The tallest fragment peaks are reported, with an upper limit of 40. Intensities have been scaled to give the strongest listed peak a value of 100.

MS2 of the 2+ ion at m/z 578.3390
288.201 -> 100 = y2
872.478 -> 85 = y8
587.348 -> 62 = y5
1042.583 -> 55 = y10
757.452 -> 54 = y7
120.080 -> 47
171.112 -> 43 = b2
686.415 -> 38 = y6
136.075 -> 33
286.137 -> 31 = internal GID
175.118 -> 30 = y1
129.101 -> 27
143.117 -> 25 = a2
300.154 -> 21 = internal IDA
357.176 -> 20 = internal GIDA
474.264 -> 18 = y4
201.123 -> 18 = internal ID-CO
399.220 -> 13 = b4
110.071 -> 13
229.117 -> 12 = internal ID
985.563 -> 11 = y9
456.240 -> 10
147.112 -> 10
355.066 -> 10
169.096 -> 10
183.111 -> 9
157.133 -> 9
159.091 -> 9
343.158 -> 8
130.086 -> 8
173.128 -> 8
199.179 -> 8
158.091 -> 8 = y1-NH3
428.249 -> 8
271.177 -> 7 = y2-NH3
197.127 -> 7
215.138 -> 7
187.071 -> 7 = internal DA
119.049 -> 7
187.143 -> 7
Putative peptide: IGIDAVLADLR, probability 99%
Modified residues: none
Mass error: -2.1 ppm
Intensity explained: 72%
Bonds covered: 9 of 10
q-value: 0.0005
Observed mass: 1154.663 Da
Order taken from the database: A8-D9

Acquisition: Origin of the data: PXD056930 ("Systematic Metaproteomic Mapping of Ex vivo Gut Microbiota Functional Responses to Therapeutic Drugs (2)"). Conditions of this sample: organism: human gut metagenome; material: feces (ex vivo cultured gut microbiota). The proteins underwent trypsin digestion. Spectra were recorded on Orbitrap Exploris 480 using HCD fragmentation.